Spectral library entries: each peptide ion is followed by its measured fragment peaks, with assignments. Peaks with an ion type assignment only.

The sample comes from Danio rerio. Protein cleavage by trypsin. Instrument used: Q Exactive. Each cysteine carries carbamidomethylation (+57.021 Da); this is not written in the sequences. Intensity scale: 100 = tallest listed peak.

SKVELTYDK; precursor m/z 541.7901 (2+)
84.04, 2.7% (imm. E-H2O) | 84.08, 27.4% (imm. K-NH3) | 86.10, 23.1% (imm. L/I) | 101.11, 1.4% (imm. K) | 102.06, 3.1% (imm. E) | 129.10, 100.0% (y1-H2O) | 130.09, 9.3% (y1-NH3) | 136.08, 7.9% (imm. Y) | 147.11, 18.4% (y1) | 198.12, 4.8% (b2-H2O) |
199.11, 3.2% (b2-NH3) | 201.12, 3.5% (internal-VE-CO) | 211.11, 1.2% (internal-VE-H2O) | 215.14, 4.6% (internal-LT) | 216.13, 24.1% (b2) | 229.12, 6.0% (internal-VE) | 237.12, 1.4% (internal-TY-CO) | 243.13, 2.0% (internal-EL) | 244.13, 2.0% (y2-H2O) | 262.14, 10.3% (y2) |
265.12, 1.5% (internal-TY) | 297.19, 6.2% (b3-H2O) | 315.20, 9.9% (b3) | 326.17, 2.2% (internal-ELT-H2O) | 342.20, 1.9% (internal-VEL) | 344.18, 2.1% (internal-ELT) | 380.14, 3.6% (internal-TYD) | 425.20, 9.6% (y3) | 443.25, 2.3% (internal-VELT) | 444.24, 2.0% (b4) |
489.76, 2.0% (y8-NH3 2+) | 493.23, 2.6% (internal-LTYD) | 498.27, 2.7% (y8 2+) | 526.25, 9.0% (y4) | 532.78, 2.2% (precursor-H2O 2+) | 621.32, 1.4% (y5-H2O) | 639.33, 10.2% (y5) | 750.36, 4.9% (y6-H2O) | 768.38, 17.3% (y6) | 804.42, 1.4% (b7-NH3) |
849.43, 1.4% (y7-H2O) | 867.44, 26.3% (y7)
Match confidence: 99%

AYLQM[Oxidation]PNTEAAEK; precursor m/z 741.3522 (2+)
102.06, 12.2% (imm. E) | 129.10, 100.0% (y1-H2O) | 130.09, 24.1% (y1-NH3) | 136.08, 23.1% (imm. Y) | 147.11, 36.5% (y1) | 207.11, 42.5% (a2) | 235.11, 39.0% (b2) | 258.15, 22.5% (y2-H2O) | 276.15, 14.2% (y2) | 347.19, 7.5% (y3) |
418.23, 8.1% (y4) | 430.21, 10.3% (y8 2+) | 558.75, 10.4% (y10-H2O 2+) | 584.27, 6.8% (internal-PNTEAA) | 648.33, 10.0% (y6) | 732.84, 15.7% (precursor-NH3 2+) | 859.41, 75.6% (y8) | 942.45, 9.2% (y9-CH4SO) | 1006.44, 20.3% (y9) | 1134.50, 11.9% (y10)
Match confidence: 99%

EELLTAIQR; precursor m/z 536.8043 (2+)
84.04, 9.8% (imm. E-H2O) | 86.10, 100.0% (imm. L/I) | 101.07, 6.0% (imm. Q) | 102.06, 8.0% (a1) | 158.09, 2.0% (y1-NH3) | 175.12, 15.0% (y1) | 187.14, 3.1% (internal-LT-CO) | 197.13, 1.9% (internal-LT-H2O) | 199.18, 5.2% (internal-LL-CO) | 215.14, 5.6% (internal-LT) |
227.18, 3.5% (internal-LL) | 231.10, 6.7% (a2) | 241.08, 5.7% (b2-H2O) | 242.15, 2.3% (internal-IQ) | 243.13, 2.8% (internal-EL) | 259.09, 13.1% (b2) | 286.15, 2.6% (y2-NH3) | 303.18, 3.6% (y2) | 342.21, 3.5% (y6-H2O 2+) | 354.17, 5.8% (b3-H2O) |
372.18, 3.1% (b3) | 398.75, 1.6% (y7-H2O 2+) | 416.26, 4.7% (y3) | 487.30, 13.2% (y4) | 588.35, 31.0% (y5) | 683.42, 1.7% (y6-H2O) | 701.43, 13.6% (y6) | 814.52, 8.0% (y7)
Match confidence: 99%

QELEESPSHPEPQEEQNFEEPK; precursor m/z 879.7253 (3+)
215.14, 13.5% (internal-EL-CO) | 226.12, 12.5% (internal-PQ) | 226.15, 24.9% (y2-H2O) | 227.10, 9.4% (internal-PE) | 230.11, 33.7% (a2) | 240.10, 31.4% (b2-H2O) | 241.08, 30.2% (b2-NH3) | 243.13, 35.6% (internal-EL) | 244.17, 100.0% (y2) | 258.11, 45.4% (b2) |
259.09, 16.1% (internal-EE) | 322.15, 8.8% (internal-PSH) | 353.18, 11.6% (b3-H2O) | 354.17, 33.3% (b3-NH3) | 355.16, 10.8% (internal-EPQ) | 355.20, 26.3% (y3-H2O) | 371.19, 17.4% (b3) | 373.21, 11.4% (y3) | 409.18, 10.3% (internal-SPSH) | 482.22, 8.9% (b4-H2O) |
483.21, 11.7% (b4-NH3) | 502.25, 12.7% (y4) | 510.22, 10.2% (b9-H2O 2+) | 611.26, 10.9% (b5-H2O) | 612.26, 12.9% (b5-NH3) | 623.27, 18.0% (b11-H2O 2+) | 679.30, 8.4% (y11-NH3 2+) | 687.81, 34.1% (y11 2+) | 698.30, 14.8% (b6-H2O) | 763.36, 20.1% (y6) |
800.85, 14.8% (y13 2+) | 860.38, 8.4% (y14-H2O 2+) | 865.37, 8.1% (b15-NH3 2+) | 869.38, 14.5% (y14 2+) | 873.72, 21.0% (precursor-H2O 3+) | 874.05, 37.7% (precursor-NH3 3+) | 882.38, 16.2% (b8-H2O) | 883.37, 10.2% (b8-NH3) | 891.41, 17.9% (y7) | 961.43, 29.1% (y16 2+) |
996.43, 11.8% (y17-NH3 2+) | 1004.95, 25.2% (y17 2+) | 1005.45, 35.0% (y17 2+ isotope) | 1019.44, 23.9% (b9-H2O) | 1020.45, 30.3% (y8) | 1060.46, 16.0% (y18-H2O 2+) | 1069.47, 32.7% (y18 2+) | 1124.98, 10.1% (y19-H2O 2+) | 1125.49, 17.8% (y19-NH3 2+) | 1134.00, 19.0% (y19 2+) |
1149.51, 20.0% (y9) | 1188.98, 9.6% (b20-NH3 2+) | 1190.54, 28.6% (y20 2+) | 1245.53, 11.6% (b11-H2O) | 1246.53, 16.4% (b11-NH3) | 1357.56, 22.6% (y11-NH3) | 1374.61, 68.1% (y11) | 1583.67, 9.3% (y13-NH3) | 1600.71, 75.9% (y13) | 2137.89, 8.0% (y18)
Match confidence: 99%

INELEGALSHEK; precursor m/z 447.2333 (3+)
102.06, 52.1% (imm. E) | 110.07, 31.6% (imm. H) | 129.10, 54.5% (y1-H2O) | 130.09, 29.7% (y1-NH3) | 147.11, 49.4% (y1) | 200.14, 12.3% (a2) | 211.11, 16.6% (b2-NH3) | 228.13, 30.4% (b2) | 258.14, 19.6% (y2-H2O) | 276.15, 17.2% (y2) |
307.17, 7.8% (y5 2+) | 340.15, 22.2% (b3-NH3) | 357.18, 49.1% (b3) | 371.19, 13.0% (y7 2+) | 413.21, 40.5% (y3) | 426.71, 21.7% (y8-H2O 2+) | 467.23, 9.1% (internal-LSHE) | 482.23, 10.5% (y4-H2O) | 500.25, 76.9% (y4) | 613.33, 48.2% (y5) |
639.30, 16.2% (b6-NH3) | 684.37, 21.8% (y6) | 723.38, 12.8% (y7-H2O) | 741.39, 100.0% (y7) | 852.42, 28.3% (y8-H2O) | 870.43, 58.4% (y8) | 983.52, 35.5% (y9)
Match confidence: 99%